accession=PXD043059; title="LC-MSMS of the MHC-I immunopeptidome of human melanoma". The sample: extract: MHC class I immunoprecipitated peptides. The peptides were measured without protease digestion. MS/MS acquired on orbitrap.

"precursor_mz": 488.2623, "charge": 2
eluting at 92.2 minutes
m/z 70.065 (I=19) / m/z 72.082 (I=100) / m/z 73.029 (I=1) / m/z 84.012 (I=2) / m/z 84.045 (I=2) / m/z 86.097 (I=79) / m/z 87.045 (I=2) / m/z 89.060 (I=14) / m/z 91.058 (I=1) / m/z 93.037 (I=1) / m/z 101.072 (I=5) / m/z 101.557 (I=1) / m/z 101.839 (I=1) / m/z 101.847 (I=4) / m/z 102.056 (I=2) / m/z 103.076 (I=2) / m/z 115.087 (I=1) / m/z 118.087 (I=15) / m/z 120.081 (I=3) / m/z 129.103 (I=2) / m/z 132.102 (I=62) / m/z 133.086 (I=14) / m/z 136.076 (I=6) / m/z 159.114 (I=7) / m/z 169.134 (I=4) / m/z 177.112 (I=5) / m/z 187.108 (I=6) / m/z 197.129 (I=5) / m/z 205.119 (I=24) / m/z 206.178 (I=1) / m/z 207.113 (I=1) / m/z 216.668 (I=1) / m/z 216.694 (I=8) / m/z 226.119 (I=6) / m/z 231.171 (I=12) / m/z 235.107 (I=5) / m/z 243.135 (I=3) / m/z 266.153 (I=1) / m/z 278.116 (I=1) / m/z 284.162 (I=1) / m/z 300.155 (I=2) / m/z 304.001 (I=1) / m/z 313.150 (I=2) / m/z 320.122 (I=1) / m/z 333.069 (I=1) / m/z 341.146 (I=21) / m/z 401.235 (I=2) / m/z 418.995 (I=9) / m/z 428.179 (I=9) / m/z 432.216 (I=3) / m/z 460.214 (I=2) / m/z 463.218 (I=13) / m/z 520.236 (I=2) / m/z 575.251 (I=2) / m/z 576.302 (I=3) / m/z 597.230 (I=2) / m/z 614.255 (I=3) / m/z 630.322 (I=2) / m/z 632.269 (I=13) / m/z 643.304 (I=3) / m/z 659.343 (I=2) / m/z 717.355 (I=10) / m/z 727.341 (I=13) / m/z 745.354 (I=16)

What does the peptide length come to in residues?
The peptide has 9 residues.

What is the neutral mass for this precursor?
Neutral mass: 974.510 Da; formula: (m/z − 1.00728) × 2.

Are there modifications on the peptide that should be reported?
Modifications to report: none.

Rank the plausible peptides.
SPQDFGLVL (98%)

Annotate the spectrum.
mz,ion
70.065,immonium P
72.082,immonium V
84.045,immonium Q-NH3
86.097,immonium L/I
101.072,immonium Q
120.081,immonium F
132.102,y1+
226.119,internal PQ
231.171,y2+
313.150,b3+
341.146,internal PQD
428.179,b4+
575.251,b5+
614.255,b6-H2O+
632.269,b6+
717.355,a7+
727.341,b7-H2O+
745.354,b7+

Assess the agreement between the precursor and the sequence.
Using the theoretical m/z of 488.2609, one obtains an error of +2.8 ppm.

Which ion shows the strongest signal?
That's immonium V at m/z 72.082, in other words the immonium ion of valine.